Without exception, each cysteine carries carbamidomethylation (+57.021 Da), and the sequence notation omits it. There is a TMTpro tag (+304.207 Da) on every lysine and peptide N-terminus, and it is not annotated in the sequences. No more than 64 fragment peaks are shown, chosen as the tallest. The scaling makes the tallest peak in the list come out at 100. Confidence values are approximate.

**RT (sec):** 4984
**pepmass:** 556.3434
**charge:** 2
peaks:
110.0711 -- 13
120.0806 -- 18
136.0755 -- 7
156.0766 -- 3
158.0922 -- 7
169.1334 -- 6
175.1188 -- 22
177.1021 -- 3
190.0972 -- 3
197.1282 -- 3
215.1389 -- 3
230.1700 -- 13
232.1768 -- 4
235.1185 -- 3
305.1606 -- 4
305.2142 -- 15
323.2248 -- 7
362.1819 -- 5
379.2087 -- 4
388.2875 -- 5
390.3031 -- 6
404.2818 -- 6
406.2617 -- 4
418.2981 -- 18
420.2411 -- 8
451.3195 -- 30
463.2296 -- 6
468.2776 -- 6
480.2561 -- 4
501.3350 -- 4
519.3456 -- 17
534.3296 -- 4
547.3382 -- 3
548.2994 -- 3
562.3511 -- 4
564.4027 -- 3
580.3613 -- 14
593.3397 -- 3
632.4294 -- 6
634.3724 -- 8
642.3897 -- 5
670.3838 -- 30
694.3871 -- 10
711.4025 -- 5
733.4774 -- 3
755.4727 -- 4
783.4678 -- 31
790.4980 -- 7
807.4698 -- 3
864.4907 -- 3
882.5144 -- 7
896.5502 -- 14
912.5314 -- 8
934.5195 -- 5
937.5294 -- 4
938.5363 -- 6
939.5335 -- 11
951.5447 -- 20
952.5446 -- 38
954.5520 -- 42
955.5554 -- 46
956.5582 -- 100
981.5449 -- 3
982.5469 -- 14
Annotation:
175.12 y1 +R
379.21 y3 +GF
480.26 y4 +T
593.34 y5 +I
694.39 y6 +T
418.30 b1 +I
519.35 b2 +T
632.43 b3 +I
733.48 b4 +T
790.50 b5 +G
158.09 y1-NH3
305.16 y2-NH3
362.18 y3-NH3
463.23 y4-NH3
501.34 b2-H2O
390.30 a1
547.34 parent-H2O 2+
120.08 immonium F
305.21 whole tag
ID: ITITGFR
Certainty: 99%
Could also be: none close
Formula: C45[13C]7H87N11[15N]2O13; Monoisotopic mass: 1110.6722 Da; Explained intensity: 23%; Bonds covered: 6 of 6; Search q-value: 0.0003; Protein match: BOS complex subunit NOMO1 (Nomo1, Q6GQT9); Protein positions: 944-950; Observed mass: 1110.672 Da

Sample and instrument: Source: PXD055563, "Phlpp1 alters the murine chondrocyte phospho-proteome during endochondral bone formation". In terms of species, the sample is from Mus musculus. Proteins were subjected to digestion with trypsin. The instrument was Orbitrap Fusion Lumos.